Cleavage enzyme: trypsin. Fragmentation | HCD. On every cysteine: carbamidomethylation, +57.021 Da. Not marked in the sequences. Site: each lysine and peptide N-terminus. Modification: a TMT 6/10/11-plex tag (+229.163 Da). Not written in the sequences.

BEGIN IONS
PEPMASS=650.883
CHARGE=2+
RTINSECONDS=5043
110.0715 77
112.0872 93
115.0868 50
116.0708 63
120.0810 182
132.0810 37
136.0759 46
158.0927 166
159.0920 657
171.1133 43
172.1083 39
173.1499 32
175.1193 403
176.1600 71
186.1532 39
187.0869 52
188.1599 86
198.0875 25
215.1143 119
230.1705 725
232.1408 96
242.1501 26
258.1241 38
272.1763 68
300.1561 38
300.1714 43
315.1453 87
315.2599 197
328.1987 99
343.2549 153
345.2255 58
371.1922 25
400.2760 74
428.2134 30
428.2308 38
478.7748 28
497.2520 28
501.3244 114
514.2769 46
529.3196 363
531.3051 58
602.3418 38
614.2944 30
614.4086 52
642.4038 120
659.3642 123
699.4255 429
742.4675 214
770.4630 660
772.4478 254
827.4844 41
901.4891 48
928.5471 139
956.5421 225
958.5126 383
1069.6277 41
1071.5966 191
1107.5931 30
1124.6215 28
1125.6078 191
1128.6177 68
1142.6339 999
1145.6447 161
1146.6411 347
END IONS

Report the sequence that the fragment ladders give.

The neutral mass is 1299.751 Da for the 2+ precursor at m/z 650.883.

Start at 19.018 (water plus a proton) and follow the y series from the C-terminus:
y1 175.1193: +156.1015 = R
y2 232.1408: +57.0215 = G
y3 345.2255: +113.0847 = L/I
y4 531.3051: +186.0796 = W
y5 602.3418: +71.0367 = A
y6 659.3642: +57.0224 = G
y7 772.4478: +113.0836 = L/I
y8 901.4891: +129.0413 = E
y9 958.5126: +57.0235 = G
The whole peptide (MH+) lies 342.25 above the last y ion, matching L/I with the terminal +229.16

In the b series, reading runs from the N-terminus and begins at a proton (1.007):
b1 343.2549: +342.2476 = L/I with the terminal +229.16
b2 400.2760: +57.0211 = G
b3 529.3196: +129.0436 = E
b4 642.4038: +113.0842 = L/I
b5 699.4255: +57.0217 = G
b6 770.4630: +71.0375 = A
b7 956.5421: +186.0791 = W
b8 1069.6277: +113.0856 = L/I
Delta (MH+ - H2O - last b): 213.12 = maybe G + R, or N + V; order not shown

Peptide matched to the spectrum: LGEIGAWLGR, computed mass 1299.750 Da. The ladders do not distinguish L from I.

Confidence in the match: secure
Explained peaks: 112.0872 -> R-NH3 immonium, 158.0927 -> y1-NH3, 159.0920 -> W immonium, 171.1133 -> int(IG), 175.1193 -> y1, 215.1143 -> y2-NH3, 230.1705 -> intact tag, 232.1408 -> y2, 242.1501 -> int(IGA), 258.1241 -> int(AW), 272.1763 -> int(WL-CO), 300.1561 -> int(GEI), 300.1714 -> int(WL), 315.1453 -> int(GAW), 315.2599 -> a1, 328.1987 -> y3-NH3, 343.2549 -> b1, 345.2255 -> y3, 371.1922 -> int(EIGA), 400.2760 -> b2, 428.2308 -> int(IGAW), 501.3244 -> a3, 514.2769 -> y4-NH3, 529.3196 -> b3, 531.3051 -> y4, 602.3418 -> y5, 614.4086 -> a4, 642.4038 -> b4, 659.3642 -> y6, 699.4255 -> b5, 742.4675 -> a6, 770.4630 -> b6, 772.4478 -> y7, 901.4891 -> y8, 928.5471 -> a7, 956.5421 -> b7, 958.5126 -> y9, 1069.6277 -> b8